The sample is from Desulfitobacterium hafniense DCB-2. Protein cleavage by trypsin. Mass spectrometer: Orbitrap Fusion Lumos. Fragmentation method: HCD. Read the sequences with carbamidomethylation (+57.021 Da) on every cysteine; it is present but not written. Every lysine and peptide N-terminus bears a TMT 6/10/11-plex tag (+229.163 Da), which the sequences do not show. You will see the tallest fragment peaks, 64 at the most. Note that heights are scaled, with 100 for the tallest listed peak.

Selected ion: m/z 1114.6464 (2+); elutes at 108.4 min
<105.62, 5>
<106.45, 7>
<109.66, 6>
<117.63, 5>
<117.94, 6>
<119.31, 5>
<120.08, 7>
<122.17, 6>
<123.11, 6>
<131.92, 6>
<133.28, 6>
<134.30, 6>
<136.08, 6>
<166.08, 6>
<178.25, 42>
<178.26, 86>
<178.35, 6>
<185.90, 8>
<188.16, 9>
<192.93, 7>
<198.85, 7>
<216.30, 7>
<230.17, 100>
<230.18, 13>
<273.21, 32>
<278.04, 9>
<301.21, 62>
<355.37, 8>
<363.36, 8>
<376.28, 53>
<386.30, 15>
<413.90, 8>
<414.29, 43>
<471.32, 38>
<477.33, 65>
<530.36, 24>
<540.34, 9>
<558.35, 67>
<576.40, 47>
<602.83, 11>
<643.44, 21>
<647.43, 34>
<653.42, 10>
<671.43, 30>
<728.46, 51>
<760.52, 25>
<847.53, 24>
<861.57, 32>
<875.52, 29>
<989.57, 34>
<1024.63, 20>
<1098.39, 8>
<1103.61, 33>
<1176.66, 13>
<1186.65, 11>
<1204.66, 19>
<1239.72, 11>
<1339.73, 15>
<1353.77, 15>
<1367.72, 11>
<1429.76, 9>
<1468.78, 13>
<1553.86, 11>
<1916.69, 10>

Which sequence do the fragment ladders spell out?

Precursor m/z 1114.6464 at 2+ works out to 2227.278 Da neutral mass.

Here is the y series, read from the C-terminus and starting from water plus a proton (19.018):
y1 376.28: +357.26 = K(+229.16)
y2 477.33: +101.05 = T
y3 576.40: +99.07 = V
y4 647.43: +71.03 = A
y5 760.52: +113.09 = L/I
y6 861.57: +101.05 = T
y7 1024.63: +163.06 = Y
y9 1239.72: +215.09 = perhaps N + T, or Q + S (order unknown)
y10 1353.77: +114.05 = N
Delta (MH+ - last y): 874.52 = residues not identified by this step

b ladder (N-terminus first), start = proton (1.007):
b1 301.21: +300.20 = A with the terminal +229.16
b2 414.29: +113.08 = L/I
b3 471.32: +57.03 = G
b4 558.35: +87.03 = S
b5 671.43: +113.08 = L/I
b6 728.46: +57.03 = G
b7 875.52: +147.06 = F
b8 989.57: +114.05 = N
b9 1103.61: +114.04 = N
b10 1204.66: +101.05 = T
b11 1367.72: +163.06 = Y
b12 1468.78: +101.06 = T

The spectrum matches ALGSLGFNNTYTLAVTK, whose calculated mass is 2227.262 Da. The masses do not tell L from I, so that choice is not read from the ladders.

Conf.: 99%
Fragment matches:
376.28 y1
477.33 y2
576.40 y3
647.43 y4
760.52 y5
861.57 y6
1024.63 y7
1239.72 y9
1353.77 y10
301.21 b1
414.29 b2
471.32 b3
558.35 b4
671.43 b5
728.46 b6
875.52 b7
989.57 b8
1103.61 b9
1204.66 b10
1367.72 b11
1468.78 b12
540.34 b4-H2O
653.42 b5-H2O
1186.65 b10-H2O
273.21 a1
386.30 a2
530.36 a4
643.44 a5
847.53 a7
1176.66 a10
1339.73 a11
120.08 imm. F
136.08 imm. Y
230.17 cleaved tag